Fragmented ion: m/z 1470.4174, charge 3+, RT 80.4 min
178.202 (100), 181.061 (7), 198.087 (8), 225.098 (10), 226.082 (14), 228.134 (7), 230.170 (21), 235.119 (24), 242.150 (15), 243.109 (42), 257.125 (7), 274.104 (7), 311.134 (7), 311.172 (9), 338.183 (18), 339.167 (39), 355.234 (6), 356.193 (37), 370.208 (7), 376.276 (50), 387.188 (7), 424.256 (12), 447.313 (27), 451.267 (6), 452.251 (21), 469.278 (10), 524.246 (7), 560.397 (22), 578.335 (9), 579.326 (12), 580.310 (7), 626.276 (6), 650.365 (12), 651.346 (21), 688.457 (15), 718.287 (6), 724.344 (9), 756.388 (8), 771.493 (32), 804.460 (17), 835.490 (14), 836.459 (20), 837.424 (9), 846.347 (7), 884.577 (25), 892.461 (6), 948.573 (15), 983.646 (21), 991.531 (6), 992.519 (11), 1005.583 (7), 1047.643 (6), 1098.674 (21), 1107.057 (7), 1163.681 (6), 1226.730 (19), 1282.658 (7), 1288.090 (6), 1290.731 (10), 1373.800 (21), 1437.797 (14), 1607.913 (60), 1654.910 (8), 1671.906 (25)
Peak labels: 376.276 [y1 +K[TMT6plex]]; 447.313 [y2 +A]; 560.397 [y3 +L]; 688.457 [y4 +Q]; 835.490 [y5 +M[Oxidation]]; 948.573 [y6 +L]; 1047.643 [y7 +V]; 1290.731 [y9 +QD]; 1437.797 [y10 +F]; 1671.906 [y12 +PH]; 836.459 [y12++]; 243.109 [b2 +QN]; 356.193 [b3 +L]; 469.278 [b4 +L]; 771.493 [y5-CH4SO]; 884.577 [y6-CH4SO]; 983.646 [y7-CH4SO]; 1098.674 [y8-CH4SO]; 1226.730 [y9-CH4SO]; 1373.800 [y10-CH4SO]; 1607.913 [y12-CH4SO]; 804.460 [y12-CH4SO++]; 225.098 [b2-H2O]; 226.082 [b2-NH3]; 338.183 [b3-H2O]; 339.167 [b3-NH3]; 451.267 [b4-H2O]; 452.251 [b4-NH3]; 579.326 [b5-H2O]; 580.310 [b5-NH3]; 650.365 [b6-H2O]; 651.346 [b6-NH3]; 892.461 [b9-H2O]; 991.531 [b10-H2O]; 992.519 [b10-NH3]; 228.134 [int. NL]; 235.119 [int. PH]; 242.150 [int. LQ]; 257.125 [int. QQ]; 274.104 [int. SGE]; 355.234 [int. LLQ]; 370.208 [int. LQQ]; 387.188 [int. SGEL]; 724.344 [int. PHFQDV]; 230.170 [cleaved tag]
Best match: QNLLQAAGNVGQASGELLQQIGESDTDPHFQDVLM[Oxidation]QLAK[TMT6plex] (confidence 0.90)
Mods: oxidation on M35 and a TMT 6/10/11-plex tag on K39
Mass error: +3.0 ppm
Cleavages seen: 13 of 38
Observed mass: 4408.230 Da

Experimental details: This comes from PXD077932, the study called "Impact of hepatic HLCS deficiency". Taxonomy: Mus musculus. The sample: run type: fraction series; material: liver; genotype: Hlcs floxed; time: 24 h fasted; tmt mix: eGFP-injected control and iCre-injected Hlcs liver knockout; fraction: 3. The protease used was trypsin. Spectra from Orbitrap Fusion Lumos, fragmentation method HCD.